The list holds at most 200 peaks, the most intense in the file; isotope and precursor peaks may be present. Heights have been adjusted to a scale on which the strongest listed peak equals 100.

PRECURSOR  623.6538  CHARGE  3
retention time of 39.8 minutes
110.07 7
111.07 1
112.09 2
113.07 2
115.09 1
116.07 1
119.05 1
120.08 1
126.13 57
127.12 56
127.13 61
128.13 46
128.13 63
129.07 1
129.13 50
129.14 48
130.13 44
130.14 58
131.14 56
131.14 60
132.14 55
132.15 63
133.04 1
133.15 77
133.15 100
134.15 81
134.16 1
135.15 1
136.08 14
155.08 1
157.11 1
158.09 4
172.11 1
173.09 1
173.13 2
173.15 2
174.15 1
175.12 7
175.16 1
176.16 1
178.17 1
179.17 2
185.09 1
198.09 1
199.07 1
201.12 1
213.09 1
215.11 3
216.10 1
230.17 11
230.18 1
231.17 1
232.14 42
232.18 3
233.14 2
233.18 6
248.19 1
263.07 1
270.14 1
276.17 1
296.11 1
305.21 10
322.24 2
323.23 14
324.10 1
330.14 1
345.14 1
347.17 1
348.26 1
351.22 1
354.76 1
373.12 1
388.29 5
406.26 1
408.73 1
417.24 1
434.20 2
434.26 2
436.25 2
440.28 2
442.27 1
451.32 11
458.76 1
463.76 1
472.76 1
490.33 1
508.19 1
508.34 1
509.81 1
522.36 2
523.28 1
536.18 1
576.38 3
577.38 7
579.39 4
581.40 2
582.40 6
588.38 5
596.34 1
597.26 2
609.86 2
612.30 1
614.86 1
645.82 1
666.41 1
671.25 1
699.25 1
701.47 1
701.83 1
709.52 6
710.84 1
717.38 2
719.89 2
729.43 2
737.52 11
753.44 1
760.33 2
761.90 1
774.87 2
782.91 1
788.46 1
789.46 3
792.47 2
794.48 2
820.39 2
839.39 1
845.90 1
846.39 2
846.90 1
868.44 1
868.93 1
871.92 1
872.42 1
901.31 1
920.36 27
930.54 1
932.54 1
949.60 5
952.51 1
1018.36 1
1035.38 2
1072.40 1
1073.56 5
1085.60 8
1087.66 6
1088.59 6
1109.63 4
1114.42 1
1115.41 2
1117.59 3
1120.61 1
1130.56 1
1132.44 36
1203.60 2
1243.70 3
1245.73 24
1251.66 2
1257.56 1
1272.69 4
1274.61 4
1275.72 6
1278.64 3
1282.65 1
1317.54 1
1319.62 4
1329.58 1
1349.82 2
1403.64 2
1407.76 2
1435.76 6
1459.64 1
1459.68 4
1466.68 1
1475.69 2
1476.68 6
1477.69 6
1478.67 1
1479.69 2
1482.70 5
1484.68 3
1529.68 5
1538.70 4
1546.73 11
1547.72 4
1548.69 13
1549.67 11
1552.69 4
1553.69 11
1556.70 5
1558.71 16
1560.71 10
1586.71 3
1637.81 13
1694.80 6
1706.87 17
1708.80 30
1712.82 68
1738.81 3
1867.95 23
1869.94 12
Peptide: [+304.2071]-K[+304.2071]PDC[+57.0215]YYSN[+0.9840]GR, 0.99
Mods: a TMTpro tag on the N-terminus, a TMTpro tag on K1, carbamidomethylation on C4 and deamidation on N8 | Theoretical neutral mass: 1867.9384 Da | Error: +0.6 ppm | Bond coverage: 9 of 9 | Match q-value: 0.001 | Protein match: Carboxypeptidase M (Cpm, A6IGT0) | Residues the ladder does not order: none
Assigned peaks: 175.12 y1, 232.14 y2, 347.17 y3, 434.20 y4, 597.26 y5, 760.33 y6, 920.36 y7, 1035.38 y8, 1132.44 y9, 737.52 b1, 949.60 b3, 1109.63 b4, 1272.69 b5, 1435.76 b6, 761.90 b7^2, 1637.81 b8, 157.11 y1-18, 158.09 y1-17, 215.11 y2-17, 330.14 y3-17, 1018.36 y8-17, 1114.42 y9-18, 1115.41 y9-17, 709.52 a1, 1407.76 a6, 373.12 int. PDC[+57.0215], 536.18 int. PDC[+57.0215]Y, 699.25 int. PDC[+57.0215]YY, 112.09 imm R-17, 133.04 imm C(cam), 136.08 imm Y, 305.21 cleaved tag, 126.13 tag reporter, 127.12 tag reporter, 127.13 tag reporter, 128.13 tag reporter, 128.13 tag reporter, 129.13 tag reporter, 129.14 tag reporter, 130.13 tag reporter, 130.14 tag reporter, 131.14 tag reporter, 131.14 tag reporter, 132.14 tag reporter, 132.15 tag reporter, 133.15 tag reporter, 133.15 tag reporter, 134.15 tag reporter, 134.16 tag reporter, 135.15 tag reporter, 233.14 y2 13C

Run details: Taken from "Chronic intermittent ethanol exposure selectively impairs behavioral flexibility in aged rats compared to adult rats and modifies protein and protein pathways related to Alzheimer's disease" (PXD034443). The sample material stems from Rattus norvegicus. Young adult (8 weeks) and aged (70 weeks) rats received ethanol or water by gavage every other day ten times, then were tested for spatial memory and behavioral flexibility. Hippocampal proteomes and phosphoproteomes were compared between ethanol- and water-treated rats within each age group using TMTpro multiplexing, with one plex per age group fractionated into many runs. Hippocampus homogenized in 8 M urea/HEPES by sonication, reduced with TCEP, alkylated with iodoacetamide, trypsin digested; TMTpro labelled, fractionated, phosphopeptides enriched for phospho runs; analysed on Q Exactive HF. Experimental condition: material: hippocampus; time: young adult (8 weeks old at start); tmt mix: ethanol gavage and water gavage rats; fraction: 4. Enzymatic digestion was performed using trypsin. These spectra were measured on Q Exactive HF.